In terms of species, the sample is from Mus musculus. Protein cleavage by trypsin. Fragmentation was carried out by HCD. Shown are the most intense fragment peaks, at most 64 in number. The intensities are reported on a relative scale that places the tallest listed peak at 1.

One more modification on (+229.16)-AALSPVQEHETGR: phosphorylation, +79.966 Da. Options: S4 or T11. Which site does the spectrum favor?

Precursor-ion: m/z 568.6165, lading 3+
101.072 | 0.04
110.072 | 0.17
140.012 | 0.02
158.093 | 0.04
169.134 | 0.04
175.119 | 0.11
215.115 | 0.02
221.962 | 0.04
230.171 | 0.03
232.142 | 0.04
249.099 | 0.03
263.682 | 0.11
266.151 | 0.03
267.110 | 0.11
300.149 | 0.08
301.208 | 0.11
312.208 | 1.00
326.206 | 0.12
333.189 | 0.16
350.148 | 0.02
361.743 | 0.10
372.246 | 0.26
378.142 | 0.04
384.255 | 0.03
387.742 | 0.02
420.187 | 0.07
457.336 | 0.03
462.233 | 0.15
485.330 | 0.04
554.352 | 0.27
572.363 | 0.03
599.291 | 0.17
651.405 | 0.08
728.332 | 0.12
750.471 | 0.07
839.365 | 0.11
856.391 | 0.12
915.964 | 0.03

Site = S4; peptide = (+229.16)-AALS(+79.97)PVQEHETGR. Evidence: y3 at 333.189, y4 at 462.233 and y5 at 599.291. Fits S4. Does not fit T11.

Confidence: confident
Identified fragments:
m/z 101.072: Imm-Q
m/z 110.072: Imm-H
m/z 158.093: y1-NH3
m/z 175.119: y1
m/z 215.115: y2-NH3
m/z 230.171: intact tag
m/z 232.142: y2
m/z 249.099: internal EH-H2O
m/z 267.110: internal EH
m/z 300.149: y5++
m/z 301.208: b1
m/z 333.189: y3
m/z 372.246: b2
m/z 378.142: internal LS(+79.97)P
m/z 420.187: y7-NH3++
m/z 457.336: a3
m/z 462.233: y4
m/z 485.330: b3
m/z 554.352: b4-H3PO4
m/z 599.291: y5
m/z 651.405: b5-H3PO4
m/z 728.332: y6
m/z 750.471: b6-H3PO4
m/z 839.365: y7-NH3
m/z 856.391: y7